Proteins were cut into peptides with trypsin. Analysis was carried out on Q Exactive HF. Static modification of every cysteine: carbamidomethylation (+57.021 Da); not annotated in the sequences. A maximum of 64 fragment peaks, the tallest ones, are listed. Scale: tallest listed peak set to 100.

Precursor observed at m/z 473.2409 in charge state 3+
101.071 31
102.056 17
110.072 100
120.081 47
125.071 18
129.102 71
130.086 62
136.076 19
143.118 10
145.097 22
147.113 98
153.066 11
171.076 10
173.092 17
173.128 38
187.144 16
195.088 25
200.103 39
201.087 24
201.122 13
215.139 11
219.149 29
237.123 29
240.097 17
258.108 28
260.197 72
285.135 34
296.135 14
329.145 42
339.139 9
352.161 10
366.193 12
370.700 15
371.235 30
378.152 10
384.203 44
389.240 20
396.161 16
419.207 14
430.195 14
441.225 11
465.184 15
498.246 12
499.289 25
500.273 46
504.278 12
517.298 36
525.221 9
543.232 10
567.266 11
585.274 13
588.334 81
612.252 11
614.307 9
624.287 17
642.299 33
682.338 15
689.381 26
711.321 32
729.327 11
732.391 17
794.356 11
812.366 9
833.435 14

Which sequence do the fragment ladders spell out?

Precursor m/z 473.2409 at 3+ works out to 1416.701 Da neutral mass.

y series, C-terminal end first, starting from the mass of water plus a proton (19.018):
y1 147.113: +128.095 = K
y2 260.197: +113.084 = L/I
y3 389.240: +129.043 = E
y4 517.298: +128.058 = Q
y5 588.334: +71.036 = A
y6 689.381: +101.047 = T
y8 833.435: +144.054 = a gap that could be G + S
From the last y ion to the whole peptide (MH+): 584.27 = an unassigned stretch

b ladder from the N-terminus, baseline proton = 1.007:
b 384.203: +383.196 = an unassigned stretch
b 441.225: +57.022 = G
b 498.246: +57.021 = G
b 585.274: +87.028 = S
b 642.299: +57.025 = G
b 729.327: +87.028 = S

Together the steps give <383.196>GGSGSTAQELK, with each open stretch written as its mass. L is written for L/I.

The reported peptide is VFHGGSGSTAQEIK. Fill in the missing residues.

VFH weighs 383.196, for the gap of 383.196.
Total: 1416.700 Da calculated, 1416.701 Da from the precursor.

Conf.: near certain
Interpreted peaks: 147.11 -> y1; 260.20 -> y2; 389.24 -> y3; 517.30 -> y4; 588.33 -> y5; 689.38 -> y6; 833.44 -> y8; 384.20 -> b3; 441.23 -> b4; 498.25 -> b5; 585.27 -> b6; 642.30 -> b7; 729.33 -> b8; 129.10 -> y1-H2O; 130.09 -> y1-NH3; 499.29 -> y4-H2O; 500.27 -> y4-NH3; 366.19 -> b3-H2O; 567.27 -> b6-H2O; 624.29 -> b7-H2O; 711.32 -> b8-H2O; 812.37 -> b9-H2O; 219.15 -> a2; 614.31 -> a7; 145.10 -> internal TA-CO; 173.09 -> internal TA; 195.09 -> internal HG; 200.10 -> internal AQ; 240.10 -> internal QE-H2O; 258.11 -> internal QE; 285.14 -> internal FH; 329.15 -> internal AQE; 339.14 -> internal HGGS; 430.20 -> internal TAQE; 101.07 -> imm. Q; 102.06 -> imm. E; 110.07 -> imm. H; 120.08 -> imm. F